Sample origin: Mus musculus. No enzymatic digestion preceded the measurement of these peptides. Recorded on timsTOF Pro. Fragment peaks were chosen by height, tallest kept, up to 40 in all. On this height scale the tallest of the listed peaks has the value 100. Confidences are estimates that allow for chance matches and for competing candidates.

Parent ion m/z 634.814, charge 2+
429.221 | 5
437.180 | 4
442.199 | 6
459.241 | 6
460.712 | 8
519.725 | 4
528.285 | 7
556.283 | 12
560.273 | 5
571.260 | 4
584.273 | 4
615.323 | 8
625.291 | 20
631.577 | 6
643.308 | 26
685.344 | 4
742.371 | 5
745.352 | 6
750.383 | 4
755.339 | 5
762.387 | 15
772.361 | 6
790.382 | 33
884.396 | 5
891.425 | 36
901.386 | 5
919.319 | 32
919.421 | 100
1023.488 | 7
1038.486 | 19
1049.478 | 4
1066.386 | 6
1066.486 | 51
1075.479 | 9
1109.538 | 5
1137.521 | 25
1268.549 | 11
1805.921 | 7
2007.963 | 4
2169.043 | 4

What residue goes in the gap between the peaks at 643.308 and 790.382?
That is a gap of 147.074, so it matches phenylalanine (F) (residue mass 147.068).

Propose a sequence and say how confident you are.
SRGPGTSFEFAL
Est. probability: 99%

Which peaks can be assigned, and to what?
{"b6": 556.28, "b7": 643.31, "b8": 790.38, "b9": 919.42, "b10": 1066.49, "b11": 1137.52, "b7-H2O": 625.29, "b8-H2O": 772.36, "b10-NH3": 1049.48, "b11-H2O^2+": 560.27, "a6": 528.29, "a8": 762.39, "a9": 891.43, "a10": 1038.49}

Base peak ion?
m/z 919.421 is labelled b9, which refers to the first 9 residues (SRGPGTSFE), charge 1+.

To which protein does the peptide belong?
Parkinson disease protein 7 homolog (Park7, Q99LX0), residues 155 to 166.

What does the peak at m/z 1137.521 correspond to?
m/z 1137.521 is identified as b11, representing the first 11 residues (SRGPGTSFEFA), charge 1+.

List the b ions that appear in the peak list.
b6, b7, b8, b9, b10 and b11.